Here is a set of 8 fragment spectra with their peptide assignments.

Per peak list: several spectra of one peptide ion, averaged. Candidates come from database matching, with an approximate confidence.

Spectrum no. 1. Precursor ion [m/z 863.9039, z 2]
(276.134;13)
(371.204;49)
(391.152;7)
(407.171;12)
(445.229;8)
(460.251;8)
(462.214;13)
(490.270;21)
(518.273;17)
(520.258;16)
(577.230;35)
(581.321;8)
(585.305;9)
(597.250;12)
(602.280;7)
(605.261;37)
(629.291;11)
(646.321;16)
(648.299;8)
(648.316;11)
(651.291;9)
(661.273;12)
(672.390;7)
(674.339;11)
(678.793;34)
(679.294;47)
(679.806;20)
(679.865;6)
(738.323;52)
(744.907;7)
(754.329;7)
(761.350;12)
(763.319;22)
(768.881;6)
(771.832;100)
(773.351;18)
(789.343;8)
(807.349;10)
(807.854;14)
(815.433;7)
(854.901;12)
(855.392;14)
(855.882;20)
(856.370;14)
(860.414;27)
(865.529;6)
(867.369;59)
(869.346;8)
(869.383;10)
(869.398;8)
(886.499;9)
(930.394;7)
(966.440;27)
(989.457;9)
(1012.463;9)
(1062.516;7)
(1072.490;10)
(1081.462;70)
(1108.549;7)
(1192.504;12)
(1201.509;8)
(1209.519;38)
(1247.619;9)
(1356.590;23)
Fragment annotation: y3 (407.171) | y4 (520.258) | y5 (651.291) | y6 (738.323) | y7 (867.369) | y8 (966.440) | y9 (1081.462) | y10 (1209.519) | y10^2 (605.261) | y11 (1356.590) | y11^2 (678.793) | y12^2 (771.832) | y13^2 (807.349) | b3 (371.204) | b4 (518.273) | b5 (646.321) | b6 (761.350) | b7 (860.414) | b8 (989.457) | y10-17 (1192.504) | y12-17^2 (763.319) | b5-17 (629.291) | a4 (490.270) | prec-18^2 (854.901) | prec-17^2 (855.392) | internal FQ (276.134) | internal FQD (391.152) | internal WFQ (462.214) | internal WFQD (577.230) | y11^2 M+1 (679.294) | y11^2 M+2 (679.806) | y13^2 M+1 (807.854) | prec-17^2 M+1 (855.882) | prec-17^2 M+2 (856.370)
Candidates: {"LAWFQDVESMLNHH": "99%"}
Cleavages seen: 11 of 13; Order not fixed by the main ion series: N12-H14

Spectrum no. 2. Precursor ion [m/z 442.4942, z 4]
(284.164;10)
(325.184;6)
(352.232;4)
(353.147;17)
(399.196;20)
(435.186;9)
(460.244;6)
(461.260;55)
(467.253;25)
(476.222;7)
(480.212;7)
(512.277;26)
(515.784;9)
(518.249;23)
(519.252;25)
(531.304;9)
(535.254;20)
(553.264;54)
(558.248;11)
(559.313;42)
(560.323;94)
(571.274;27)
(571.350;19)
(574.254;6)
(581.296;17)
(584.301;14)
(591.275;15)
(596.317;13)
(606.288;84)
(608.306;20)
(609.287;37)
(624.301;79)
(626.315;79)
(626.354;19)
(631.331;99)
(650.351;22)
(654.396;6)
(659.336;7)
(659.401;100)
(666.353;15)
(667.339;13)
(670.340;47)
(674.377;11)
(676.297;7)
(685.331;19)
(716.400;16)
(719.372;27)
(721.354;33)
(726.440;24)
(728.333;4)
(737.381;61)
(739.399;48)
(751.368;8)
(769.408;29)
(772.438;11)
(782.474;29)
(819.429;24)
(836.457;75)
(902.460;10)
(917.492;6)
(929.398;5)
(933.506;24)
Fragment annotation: y2 (284.164) | y3 (399.196) | y4 (512.277) | y5 (626.315) | y6 (739.399) | y7 (836.457) | y8 (933.506) | y8^2 (467.253) | y9^2 (515.784) | b6 (666.353) | b7 (737.381) | y5-18 (608.306) | y5-17 (609.287) | y7-17 (819.429) | b7-18 (719.372) | internal PIN (325.184) | internal SQH (353.147) | internal NLDH (480.212) | internal PPINLD (650.351)
Candidates: {"ISQHLSAPPPINLDHK": "98%"}
Cleavages seen: 9 of 15; Order not fixed by the main ion series: I1-S6, H15-K16

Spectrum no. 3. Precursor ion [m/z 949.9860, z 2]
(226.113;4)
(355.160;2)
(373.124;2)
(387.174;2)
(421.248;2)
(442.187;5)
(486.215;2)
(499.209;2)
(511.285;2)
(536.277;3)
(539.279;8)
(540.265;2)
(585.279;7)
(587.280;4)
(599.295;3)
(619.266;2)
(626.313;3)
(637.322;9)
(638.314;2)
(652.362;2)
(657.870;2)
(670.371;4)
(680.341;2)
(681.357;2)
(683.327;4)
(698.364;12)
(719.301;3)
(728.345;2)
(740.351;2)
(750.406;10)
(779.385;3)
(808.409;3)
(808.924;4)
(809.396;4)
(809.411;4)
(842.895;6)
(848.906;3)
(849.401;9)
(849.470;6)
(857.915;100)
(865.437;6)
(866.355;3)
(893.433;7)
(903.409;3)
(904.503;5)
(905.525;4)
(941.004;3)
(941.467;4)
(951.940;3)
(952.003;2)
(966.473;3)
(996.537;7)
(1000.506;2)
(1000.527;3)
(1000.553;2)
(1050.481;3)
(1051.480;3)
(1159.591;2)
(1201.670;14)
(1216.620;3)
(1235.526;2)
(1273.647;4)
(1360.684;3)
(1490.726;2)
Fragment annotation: y3 (421.248) | y4 (536.277) | y5 (637.322) | y6 (750.406) | y7 (849.470) | y8 (996.537) | y9 (1159.591) | y10 (1216.620) | y11 (1273.647) | y12 (1360.684) | y14^2 (809.396) | y15^2 (857.915) | y16^2 (893.433) | b5 (539.279) | b6 (626.313) | b7 (683.327) | b8 (740.351) | b9 (903.409) | b10 (1050.481) | y15-18^2 (848.906) | y15-17^2 (849.401) | a5 (511.285) | prec-17^2 (941.467) | internal PQ (226.113) | internal PQE (355.160) | internal PQES (442.187) | internal PQESG (499.209) | y5 M+1 (638.314) | b10 M+1 (1051.480)
Candidates: {"LAPQESGGYFVLTDVFR": "99%"}
Cleavages seen: 13 of 16; Order not fixed by the main ion series: Q4-E5, V15-R17

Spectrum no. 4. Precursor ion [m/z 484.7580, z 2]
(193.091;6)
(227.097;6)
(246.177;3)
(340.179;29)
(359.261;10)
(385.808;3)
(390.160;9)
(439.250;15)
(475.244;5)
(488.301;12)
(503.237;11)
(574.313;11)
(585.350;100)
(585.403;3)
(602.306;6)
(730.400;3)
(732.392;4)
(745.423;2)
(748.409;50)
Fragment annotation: y2 (246.177) | y3 (359.261) | y4 (488.301) | y5 (585.350) | y6 (748.409) | y6-18 (730.400) | a2 (193.091) | internal PE (227.097) | internal PEI (340.179) | internal YPE (390.160) | internal PEIV (439.250) | internal YPEI (503.237)
Candidates: {"GYYPEIVK": "99%"}
Cleavages seen: 5 of 7; Order not fixed by the main ion series: G1-Y2, V7-K8

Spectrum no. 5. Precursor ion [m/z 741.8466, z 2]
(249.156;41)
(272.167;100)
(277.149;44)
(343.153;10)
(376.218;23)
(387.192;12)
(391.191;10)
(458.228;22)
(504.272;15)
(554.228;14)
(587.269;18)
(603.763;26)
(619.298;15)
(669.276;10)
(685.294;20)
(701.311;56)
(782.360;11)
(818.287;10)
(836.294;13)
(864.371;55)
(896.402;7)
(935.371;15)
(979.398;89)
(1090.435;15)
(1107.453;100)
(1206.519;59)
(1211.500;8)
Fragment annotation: y2 (272.167) | y3 (387.192) | y4 (458.228) | y5 (587.269) | y6 (701.311) | y7 (864.371) | y8 (979.398) | y9 (1107.453) | y9^2 (554.228) | y10 (1206.519) | y10^2 (603.763) | y11^2 (685.294) | b2 (277.149) | b3 (376.218) | b4 (504.272) | b5 (619.298) | b6 (782.360) | b7 (896.402) | b10 (1211.500) | y9-17 (1090.435) | a2 (249.156) | internal VQD (343.153) | internal YVQ (391.191)
Candidates: {"IYVQDYNEADPR": "99%"}
Cleavages seen: 10 of 11; Order not fixed by the main ion series: P11-R12

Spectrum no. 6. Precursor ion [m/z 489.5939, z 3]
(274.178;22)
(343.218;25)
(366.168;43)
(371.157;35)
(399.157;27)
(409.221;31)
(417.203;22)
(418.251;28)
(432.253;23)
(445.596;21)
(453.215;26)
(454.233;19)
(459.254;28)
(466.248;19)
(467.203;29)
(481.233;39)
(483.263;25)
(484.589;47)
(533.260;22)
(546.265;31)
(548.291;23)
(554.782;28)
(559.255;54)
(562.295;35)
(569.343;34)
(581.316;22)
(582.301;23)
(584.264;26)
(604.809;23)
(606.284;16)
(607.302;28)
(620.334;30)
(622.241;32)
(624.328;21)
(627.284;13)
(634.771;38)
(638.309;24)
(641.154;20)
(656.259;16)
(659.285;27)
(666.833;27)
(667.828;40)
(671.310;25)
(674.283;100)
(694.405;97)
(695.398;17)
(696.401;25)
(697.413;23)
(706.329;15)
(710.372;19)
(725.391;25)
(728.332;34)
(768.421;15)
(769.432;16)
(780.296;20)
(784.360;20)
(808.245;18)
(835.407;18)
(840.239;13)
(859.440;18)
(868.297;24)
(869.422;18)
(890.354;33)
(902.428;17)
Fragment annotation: y4 (418.251) | y5 (581.316) | y6 (694.405) | b5 (559.255) | b6 (674.283) | b6-18 (656.259) | b8-17 (869.422) | y6 M+1 (695.398)
Candidates: {"KNANMDVLYLSAK": "90%"}
Cleavages seen: 5 of 12; Order not fixed by the main ion series: K1-M5, L10-K13

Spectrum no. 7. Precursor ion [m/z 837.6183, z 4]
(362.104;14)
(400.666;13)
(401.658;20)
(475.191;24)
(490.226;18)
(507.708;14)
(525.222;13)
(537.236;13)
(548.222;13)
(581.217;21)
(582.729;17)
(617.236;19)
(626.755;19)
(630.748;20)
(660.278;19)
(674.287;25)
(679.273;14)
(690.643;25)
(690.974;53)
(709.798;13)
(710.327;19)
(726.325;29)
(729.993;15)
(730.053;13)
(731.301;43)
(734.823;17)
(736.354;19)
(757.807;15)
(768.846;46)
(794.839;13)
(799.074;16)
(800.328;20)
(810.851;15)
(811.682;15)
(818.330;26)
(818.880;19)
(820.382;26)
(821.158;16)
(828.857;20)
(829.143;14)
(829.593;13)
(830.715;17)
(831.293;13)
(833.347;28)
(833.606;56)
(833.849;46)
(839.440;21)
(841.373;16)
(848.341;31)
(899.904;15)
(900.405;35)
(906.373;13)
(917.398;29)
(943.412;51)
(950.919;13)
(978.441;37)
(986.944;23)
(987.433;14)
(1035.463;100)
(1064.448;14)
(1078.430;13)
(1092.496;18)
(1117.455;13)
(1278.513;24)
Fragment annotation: y6 (710.327) | y7 (841.373) | y8 (978.441) | y13^2 (768.846) | y15^2 (899.904) | y16^2 (943.412) | y17^2 (986.944) | y18^2 (1035.463) | y18^3 (690.643) | y19^2 (1092.496) | b4 (475.191) | b6 (660.278) | b7 (731.301) | b8 (818.330) | b9 (917.398) | b11^2 (582.729) | b12 (1278.513) | b17^2 (906.373) | y9-18^2 (537.236) | b8-18 (800.328) | b8-18^2 (400.666) | b9-17 (900.405) | b12-18^2 (630.748) | b13-18^2 (679.273) | b16-17^2 (848.341) | prec-17^4 (833.347) | internal C[+57.0215]SN (362.104) | y18^3 M+1 (690.974) | prec-17^4 M+1 (833.606) | prec-17^4 M+2 (833.849) | y17^2 M+1 (987.433)
Candidates: {"KC[+57.0215]GEQGASVC[+57.0215]SNPSSYVSWDGIHMTEAAYR": "90%"}
Cleavages seen: 14 of 29; Order not fixed by the main ion series: K1-E4, Q5-G6, C10-S11, Y16-V17, S18-I22, T25-R30

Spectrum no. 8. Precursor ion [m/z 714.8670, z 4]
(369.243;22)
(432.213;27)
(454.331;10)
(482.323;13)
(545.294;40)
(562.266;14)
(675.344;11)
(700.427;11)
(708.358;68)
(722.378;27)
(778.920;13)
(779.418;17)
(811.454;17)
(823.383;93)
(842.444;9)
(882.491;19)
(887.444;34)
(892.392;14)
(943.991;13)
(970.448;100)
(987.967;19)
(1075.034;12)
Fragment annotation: y3 (432.213) | y4 (545.294) | y5 (708.358) | y6 (823.383) | y7 (970.448) | y17^2 (987.967) | b4 (369.243) | b5 (482.323) | b9 (811.454) | b10 (882.491) | b16^2 (722.378) | b17^2 (778.920) | b19^2 (887.444) | b20^2 (943.991) | b22^2 (1075.034) | y9-17^2 (562.266) | a5 (454.331) | b17^2 M+1 (779.418)
Candidates: {"IGVVLSGGQAPGGHNVIC[+57.0215]GIFDYLQER": "90%"}
Cleavages seen: 12 of 26; Order not fixed by the main ion series: I1-V4, S6-Q9, P11-V16, C18-G19, Q25-R27

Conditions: Source species: Zea mays. Ion dissociation was performed by CID.